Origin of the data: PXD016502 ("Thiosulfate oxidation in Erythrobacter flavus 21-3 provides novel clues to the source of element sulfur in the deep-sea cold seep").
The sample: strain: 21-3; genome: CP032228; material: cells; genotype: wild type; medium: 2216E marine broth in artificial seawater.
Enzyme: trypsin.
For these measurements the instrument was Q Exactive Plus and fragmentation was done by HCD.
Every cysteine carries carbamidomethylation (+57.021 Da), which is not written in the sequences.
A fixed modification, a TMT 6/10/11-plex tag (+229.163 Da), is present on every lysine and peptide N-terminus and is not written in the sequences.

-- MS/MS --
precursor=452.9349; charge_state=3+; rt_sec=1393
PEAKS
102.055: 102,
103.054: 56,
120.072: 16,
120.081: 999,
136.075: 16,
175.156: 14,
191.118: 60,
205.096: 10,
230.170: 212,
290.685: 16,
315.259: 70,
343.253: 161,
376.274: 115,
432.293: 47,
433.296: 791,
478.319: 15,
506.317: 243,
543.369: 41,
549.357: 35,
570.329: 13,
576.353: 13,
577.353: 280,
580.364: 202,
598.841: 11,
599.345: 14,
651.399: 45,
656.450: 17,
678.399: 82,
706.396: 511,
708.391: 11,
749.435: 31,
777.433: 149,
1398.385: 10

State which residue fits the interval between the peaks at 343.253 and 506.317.
It works out to 163.064, which fits tyrosine (Y) (residue mass 163.063).

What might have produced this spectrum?
IYAEAFGK
Match probability: 99%

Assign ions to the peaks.
immonium E = 102.06 | immonium F = 120.08 | immonium Y = 136.08 | FG internal = 205.10 | whole tag = 230.17 | y3^2 = 290.69 | a1 = 315.26 | b1 = 343.25 | y1 = 376.27 | y2 = 433.30 | a2 = 478.32 | b2 = 506.32 | a3 = 549.36 | b3 = 577.35 | y3 = 580.36 | y4 = 651.40 | a4 = 678.40 | b4 = 706.40 | a5 = 749.44 | b5 = 777.43

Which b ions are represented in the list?
b1, b2, b3, b4 and b5.

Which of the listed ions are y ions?
y1, y2, y3 and y4.